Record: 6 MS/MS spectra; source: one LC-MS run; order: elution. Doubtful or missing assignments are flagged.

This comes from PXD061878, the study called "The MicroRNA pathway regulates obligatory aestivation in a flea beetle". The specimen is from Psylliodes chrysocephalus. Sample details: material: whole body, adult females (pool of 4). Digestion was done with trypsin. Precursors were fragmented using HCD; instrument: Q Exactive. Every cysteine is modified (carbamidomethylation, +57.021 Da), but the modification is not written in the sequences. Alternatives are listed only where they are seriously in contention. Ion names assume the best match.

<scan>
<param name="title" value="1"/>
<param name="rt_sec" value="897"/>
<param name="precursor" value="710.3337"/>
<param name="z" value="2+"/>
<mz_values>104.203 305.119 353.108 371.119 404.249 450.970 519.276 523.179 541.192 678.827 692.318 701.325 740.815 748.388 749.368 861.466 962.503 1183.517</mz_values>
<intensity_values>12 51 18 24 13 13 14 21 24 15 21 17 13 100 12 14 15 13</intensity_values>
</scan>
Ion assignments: y3+ at 404.25, y4+ at 519.28, y6+ at 748.39, y7+ at 861.47, b4+ at 371.12, b4-H2O+ at 353.11, b6-H2O+ at 541.19, precursor-H2O++ at 701.33
Proposed peptide: [Gln->pyro-Glu]-QDSGSTITQDKEK (almost certain)
Molecular formula: C57H94N16O26
Precursor error: +0.2 ppm
From protein: SHSP domain-containing protein (PSYICH_LOCUS8704, A0A9P0GCU5)
Taxon: Psylliodes chrysocephalus
Order taken from the database: Q1-G4, S5-T6, T8-Q9, K11-K13

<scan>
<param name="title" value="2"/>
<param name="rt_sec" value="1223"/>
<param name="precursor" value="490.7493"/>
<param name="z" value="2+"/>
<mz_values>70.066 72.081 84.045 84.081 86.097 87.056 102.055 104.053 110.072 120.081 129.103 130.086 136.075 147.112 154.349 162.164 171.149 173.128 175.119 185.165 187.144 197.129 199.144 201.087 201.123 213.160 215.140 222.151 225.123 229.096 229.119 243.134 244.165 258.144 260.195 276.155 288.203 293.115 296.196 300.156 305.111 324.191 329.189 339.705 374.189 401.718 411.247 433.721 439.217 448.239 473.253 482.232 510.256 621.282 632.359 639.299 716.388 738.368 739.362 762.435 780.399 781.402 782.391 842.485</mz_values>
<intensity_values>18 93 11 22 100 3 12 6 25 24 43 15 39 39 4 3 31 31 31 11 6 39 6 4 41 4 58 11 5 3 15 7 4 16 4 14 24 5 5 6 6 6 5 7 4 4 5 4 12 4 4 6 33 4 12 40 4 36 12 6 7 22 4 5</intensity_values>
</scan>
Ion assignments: y1+ at 147.11, y2+ at 276.16, y3+ at 439.22, y4+ at 510.26, y5+ at 639.30, y6+ at 738.37, b2+ at 243.13, y1-H2O+ at 129.10, y1-NH3+ at 130.09, y2-H2O+ at 258.14, y5-H2O+ at 621.28, b2-H2O+ at 225.12, b3-H2O+ at 324.19, a1+ at 102.06, a2+ at 215.14, precursor-NH3++ at 482.23, internal IV-CO at 185.17, internal EA at 201.09, internal VE-CO at 201.12, internal IV at 213.16, internal VE at 229.12, internal YE at 293.12, internal VEA at 300.16, imm V at 72.08, imm E-H2O at 84.05, imm K-NH3 at 84.08, imm L/I at 86.10, imm Y at 136.08
Proposed peptide: EIVEAYEK (almost certain)
Molecular formula: C44H69N9O16
Precursor error: -2.2 ppm
From protein: Transketolase-like pyrimidine-binding domain-containing protein (PSYICH_LOCUS10474, A0A9P0GGA5)
Taxon: Psylliodes chrysocephalus
Order taken from the database: E1-I2

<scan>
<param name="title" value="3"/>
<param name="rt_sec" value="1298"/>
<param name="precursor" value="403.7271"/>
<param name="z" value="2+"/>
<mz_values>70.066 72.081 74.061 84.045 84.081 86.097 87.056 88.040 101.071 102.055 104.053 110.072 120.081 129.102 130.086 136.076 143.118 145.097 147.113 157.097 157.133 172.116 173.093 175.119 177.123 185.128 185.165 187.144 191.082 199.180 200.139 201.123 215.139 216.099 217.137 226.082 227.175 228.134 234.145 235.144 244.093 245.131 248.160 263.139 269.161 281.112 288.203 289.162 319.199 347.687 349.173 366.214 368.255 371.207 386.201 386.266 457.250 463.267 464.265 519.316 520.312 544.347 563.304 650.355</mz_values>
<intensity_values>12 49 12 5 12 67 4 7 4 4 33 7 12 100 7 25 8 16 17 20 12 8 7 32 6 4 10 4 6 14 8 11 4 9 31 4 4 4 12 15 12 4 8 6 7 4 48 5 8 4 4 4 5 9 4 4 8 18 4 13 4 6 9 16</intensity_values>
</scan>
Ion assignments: y1+ at 147.11, y2+ at 248.16, y3+ at 319.20, y5+ at 519.32, y6+ at 650.36, b2+ at 157.10, y1-NH3+ at 130.09, y7-H2O++ at 366.21, a2+ at 129.10, internal AT-CO at 145.10, internal IA-CO at 157.13, internal AT at 173.09, internal IA at 185.13, internal SI at 201.12, imm V at 72.08, imm T at 74.06, imm K-NH3 at 84.08, imm L/I at 86.10, imm M at 104.05
Proposed peptide: GVMSIATK (more likely than not)

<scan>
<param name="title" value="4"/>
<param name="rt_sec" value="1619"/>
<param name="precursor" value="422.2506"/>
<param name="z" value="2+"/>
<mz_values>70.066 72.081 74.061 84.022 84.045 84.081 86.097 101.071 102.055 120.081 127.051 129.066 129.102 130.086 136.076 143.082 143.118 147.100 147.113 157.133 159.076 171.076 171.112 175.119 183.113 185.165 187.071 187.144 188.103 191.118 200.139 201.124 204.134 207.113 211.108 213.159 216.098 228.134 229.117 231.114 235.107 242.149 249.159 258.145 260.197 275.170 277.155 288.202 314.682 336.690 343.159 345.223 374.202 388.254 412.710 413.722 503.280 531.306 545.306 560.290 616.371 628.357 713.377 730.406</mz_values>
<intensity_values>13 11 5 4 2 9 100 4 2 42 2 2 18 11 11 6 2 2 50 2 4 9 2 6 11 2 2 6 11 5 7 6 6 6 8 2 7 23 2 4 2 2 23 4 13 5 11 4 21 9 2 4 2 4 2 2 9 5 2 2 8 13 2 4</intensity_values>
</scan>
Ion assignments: y1+ at 147.11, y2+ at 275.17, y3+ at 388.25, y4+ at 503.28, y5+ at 616.37, y6+ at 730.41, b2+ at 228.13, y1-H2O+ at 129.10, y1-NH3+ at 130.09, y2-NH3+ at 258.15, y6-NH3+ at 713.38, b2-NH3+ at 211.11, a2+ at 200.14, internal ID-CO at 201.12, internal ID at 229.12, internal LQ at 242.15, internal NID at 343.16, imm Q-NH3 at 84.05, imm K-NH3 at 84.08, imm L/I at 86.10, imm Q at 101.07
Proposed peptide: LNIDLQK (highly likely)
Molecular formula: C37H66N10O12
Precursor error: +0.6 ppm
From protein: Paramyosin (PSYICH_LOCUS13448, A0A9P0GES1)
Taxon: Psylliodes chrysocephalus
Order taken from the database: none

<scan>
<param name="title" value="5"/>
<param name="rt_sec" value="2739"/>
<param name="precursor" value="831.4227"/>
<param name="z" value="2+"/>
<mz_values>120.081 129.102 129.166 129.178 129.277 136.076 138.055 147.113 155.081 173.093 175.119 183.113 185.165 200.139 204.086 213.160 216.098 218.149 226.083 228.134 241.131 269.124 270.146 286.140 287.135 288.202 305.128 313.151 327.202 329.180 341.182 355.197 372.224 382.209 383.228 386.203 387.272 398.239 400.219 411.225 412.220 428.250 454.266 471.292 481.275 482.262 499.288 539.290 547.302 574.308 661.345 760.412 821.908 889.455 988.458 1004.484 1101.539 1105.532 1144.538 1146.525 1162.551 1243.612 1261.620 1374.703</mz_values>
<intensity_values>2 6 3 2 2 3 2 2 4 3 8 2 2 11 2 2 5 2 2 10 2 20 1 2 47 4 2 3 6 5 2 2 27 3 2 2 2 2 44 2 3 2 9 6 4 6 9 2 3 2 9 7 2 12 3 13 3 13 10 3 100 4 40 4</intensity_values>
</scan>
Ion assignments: no ion series assigned
Proposed peptide: not identified

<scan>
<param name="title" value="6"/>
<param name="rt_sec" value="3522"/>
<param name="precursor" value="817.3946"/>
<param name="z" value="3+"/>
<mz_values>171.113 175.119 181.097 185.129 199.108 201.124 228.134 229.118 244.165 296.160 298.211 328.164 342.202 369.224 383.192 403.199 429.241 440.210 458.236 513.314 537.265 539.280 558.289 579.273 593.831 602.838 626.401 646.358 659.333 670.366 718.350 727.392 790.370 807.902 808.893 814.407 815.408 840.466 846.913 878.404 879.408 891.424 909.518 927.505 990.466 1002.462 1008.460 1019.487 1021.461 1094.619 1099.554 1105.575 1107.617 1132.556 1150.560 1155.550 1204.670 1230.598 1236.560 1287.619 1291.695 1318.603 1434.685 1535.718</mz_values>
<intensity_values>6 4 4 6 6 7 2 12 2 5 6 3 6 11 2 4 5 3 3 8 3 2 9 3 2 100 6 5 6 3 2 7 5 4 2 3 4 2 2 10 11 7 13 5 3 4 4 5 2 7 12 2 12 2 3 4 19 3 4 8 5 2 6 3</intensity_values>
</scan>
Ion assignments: y5+ at 558.29, y6+ at 659.33, y7+ at 790.37, y8+ at 891.42, y9+ at 1019.49, y10+ at 1132.56, b5+ at 537.27, b9+ at 1008.46, b10+ at 1155.55, b11+ at 1318.60, y2-NH3+ at 201.12, y9-NH3+ at 1002.46, b9-H2O+ at 990.47
Proposed peptide: STGKYPSWTFYIQTMTPDQAK (highly likely)
Molecular formula: C112H164N26O34S
Precursor error: -0.2 ppm
From protein: Catalase (PSYICH_LOCUS2664, A0A9P0CLA0)
Taxon: Psylliodes chrysocephalus
Order taken from the database: S1-Y5, P6-T9, P17-K21
Likely interfering peptide: VELSPPTPADIPQIR, charge 2, m/z 816.95; its peaks: y1+ at 175.12, b2+ at 229.12, b3+ at 342.20, y4+ at 513.31, y8+ at 909.52, y10+ at 1107.62, y11+ at 1204.67, y12+ at 1291.70